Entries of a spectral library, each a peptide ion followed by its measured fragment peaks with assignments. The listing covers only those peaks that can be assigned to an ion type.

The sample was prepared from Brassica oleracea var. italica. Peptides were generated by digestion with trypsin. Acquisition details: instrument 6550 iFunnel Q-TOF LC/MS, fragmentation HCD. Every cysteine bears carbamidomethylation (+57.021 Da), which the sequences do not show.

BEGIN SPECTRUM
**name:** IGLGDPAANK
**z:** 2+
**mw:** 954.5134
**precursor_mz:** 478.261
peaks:
(70.066, 90) imm. P,
(84.082, 55) imm. K-NH3,
(86.097, 1000) imm. L/I,
(129.102, 76) y1-H2O,
(171.110, 99) b2,
(261.156, 15) y2,
(284.196, 21) b3,
(421.720, 44) y9²⁺,
(500.287, 96) y5,
(672.339, 57) y7
END SPECTRUM
P(correct): 95%